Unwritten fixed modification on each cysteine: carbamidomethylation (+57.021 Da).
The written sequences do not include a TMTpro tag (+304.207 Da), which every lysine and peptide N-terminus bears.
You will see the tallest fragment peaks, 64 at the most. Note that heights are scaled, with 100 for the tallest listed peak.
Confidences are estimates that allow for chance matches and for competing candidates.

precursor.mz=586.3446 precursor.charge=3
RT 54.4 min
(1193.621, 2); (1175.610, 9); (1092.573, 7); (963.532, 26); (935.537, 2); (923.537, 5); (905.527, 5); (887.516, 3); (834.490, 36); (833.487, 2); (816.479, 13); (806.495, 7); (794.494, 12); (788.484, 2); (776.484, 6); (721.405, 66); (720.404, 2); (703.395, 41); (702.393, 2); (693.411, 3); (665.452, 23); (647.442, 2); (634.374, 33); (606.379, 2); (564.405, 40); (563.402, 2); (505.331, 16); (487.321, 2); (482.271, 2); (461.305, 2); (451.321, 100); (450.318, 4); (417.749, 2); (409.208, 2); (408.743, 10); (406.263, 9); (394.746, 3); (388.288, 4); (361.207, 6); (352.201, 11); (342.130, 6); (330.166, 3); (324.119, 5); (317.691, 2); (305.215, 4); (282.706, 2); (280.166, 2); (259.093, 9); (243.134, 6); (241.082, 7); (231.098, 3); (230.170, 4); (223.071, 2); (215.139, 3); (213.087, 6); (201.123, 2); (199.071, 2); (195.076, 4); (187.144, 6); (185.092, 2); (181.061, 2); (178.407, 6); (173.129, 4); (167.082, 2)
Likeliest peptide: TVESLEETLK 0.99
Chemical formula: C65[13C]14H135N13[15N]4O26
Calculated monoisotopic mass: 1756.0115 Da
Share of listed intensity explained: 85%
Cleavages seen: 9 of 9
From protein: Prostaglandin reductase 1 (PTGR1, Q14914)
Order not shown by the fragments: none
Identified fragments: 451.321 y1; 564.405 y2; 282.706 y2^2+; 665.452 y3; 794.494 y4; 923.537 y5; 406.263 b1; 505.331 b2; 634.374 b3; 721.405 b4; 834.490 b5; 963.532 b6; 1092.573 b7; 1193.621 b8; 647.442 y3-H2O; 776.484 y4-H2O; 905.527 y5-H2O; 487.321 b2-H2O; 703.395 b4-H2O; 816.479 b5-H2O; 1175.610 b8-H2O; 606.379 a3; 693.411 a4; 806.495 a5; 935.537 a6; 173.129 SL-CO internal; 187.144 TL-CO internal; 201.123 SL internal; 213.087 ET-H2O internal; 215.139 TL internal; 231.098 ET internal; 241.082 EE-H2O internal; 243.134 LE internal; 259.093 EE internal; 330.166 ESL internal; 305.215 cleaved tag

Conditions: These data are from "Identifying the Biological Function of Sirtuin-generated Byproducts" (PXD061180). The sample was prepared from Homo sapiens. Sample conditions: strain: HCT116; material: cell lysate; extract: soluble fraction after 48-58 °C heat gradient; multiplexed treatments: water control, O-acetyl-ADP-ribose, ADP-ribose, nicotinamide, NAD, AMP (1 mM each). Enzyme used for proteolysis: trypsin. Instrument and fragmentation method: Orbitrap Fusion Lumos, HCD.